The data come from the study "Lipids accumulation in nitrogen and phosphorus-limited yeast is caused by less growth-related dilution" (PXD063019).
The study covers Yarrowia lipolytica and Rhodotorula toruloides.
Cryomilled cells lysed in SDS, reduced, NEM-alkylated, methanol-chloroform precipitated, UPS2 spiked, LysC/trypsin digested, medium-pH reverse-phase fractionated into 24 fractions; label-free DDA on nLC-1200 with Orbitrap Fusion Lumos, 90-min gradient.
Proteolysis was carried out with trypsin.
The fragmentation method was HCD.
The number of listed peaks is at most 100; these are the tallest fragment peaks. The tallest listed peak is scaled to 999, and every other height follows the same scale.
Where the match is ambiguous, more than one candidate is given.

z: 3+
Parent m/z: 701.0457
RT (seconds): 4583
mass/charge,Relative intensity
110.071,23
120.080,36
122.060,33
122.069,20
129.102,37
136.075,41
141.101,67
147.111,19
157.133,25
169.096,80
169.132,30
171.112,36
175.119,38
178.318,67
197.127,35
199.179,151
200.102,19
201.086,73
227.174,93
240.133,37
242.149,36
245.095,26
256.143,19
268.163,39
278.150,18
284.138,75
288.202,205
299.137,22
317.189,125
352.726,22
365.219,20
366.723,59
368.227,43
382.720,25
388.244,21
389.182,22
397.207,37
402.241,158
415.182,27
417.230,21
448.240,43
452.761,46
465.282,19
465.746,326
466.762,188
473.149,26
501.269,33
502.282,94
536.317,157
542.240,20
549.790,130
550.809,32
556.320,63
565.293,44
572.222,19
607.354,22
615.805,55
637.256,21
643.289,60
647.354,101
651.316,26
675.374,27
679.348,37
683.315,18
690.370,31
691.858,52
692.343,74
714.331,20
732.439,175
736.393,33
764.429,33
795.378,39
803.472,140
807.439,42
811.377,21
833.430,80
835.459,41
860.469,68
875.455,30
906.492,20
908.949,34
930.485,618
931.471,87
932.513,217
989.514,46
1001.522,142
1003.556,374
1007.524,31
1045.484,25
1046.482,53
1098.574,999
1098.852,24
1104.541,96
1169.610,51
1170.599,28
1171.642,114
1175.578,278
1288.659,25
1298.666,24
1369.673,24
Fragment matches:
- 175.119: y1 +R
- 288.202: y2 +L
- 647.354: y5 +MID
- 833.430: y6 +W
- 930.485: y7 +P
- 465.746: y7^2
- 1001.522: y8 +A
- 501.269: y8^2
- 1098.574: y9 +P
- 549.790: y9^2
- 1169.610: y10 +A
- 368.227: b4
- 465.282: b5 +P
- 536.317: b6 +A
- 317.189: b7^2 +P
- 732.439: b8 +V
- 366.723: b8^2
- 803.472: b9 +A
- 402.241: b9^2
- 932.513: b10 +E
- 466.762: b10^2
- 1003.556: b11 +A
- 502.282: b11^2
- 550.809: b12^2 +P
- 1171.642: b13 +A
- 141.101: PA-28 internal
- 169.096: PA internal
- 169.132: PV-28 internal
- 171.112: VA internal
- 197.127: PV internal
- 201.086: AE internal
- 240.133: PAA internal
- 256.143: PW-28 internal
- 268.163: APV internal
- 284.138: PW internal
- 365.219: PAPV internal
- 397.207: PVAE internal
- 415.182: PWM internal
- 565.293: PAPVAE internal
- 643.289: PWMID internal
Assignment: KPAAPAPVAEAPAPWMIDLR
Match confidence: high
Mods: none | Formula: C97H153N25O25S | Theoretical neutral mass: 2100.1190 Da | Share of listed intensity explained: 68% | Cleavages seen: 14 of 19 | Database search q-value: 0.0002 | Protein match: BY PROTMAP: gi|472584903|gb|EMS22478.1| tRNA binding protein [Rhodosporidium toruloides NP11] gi|647400962|emb|CDR46849.1| RHTO0S13e02520g1_1 [Rhodosporidium toruloides] (FGENESH: predicted gene_16.162, A0A0K3CS06) | Species: Rhodotorula toruloides | Observed mass: 2100.115 Da | Order not fixed by the main ion series: K1-A4, M16-D18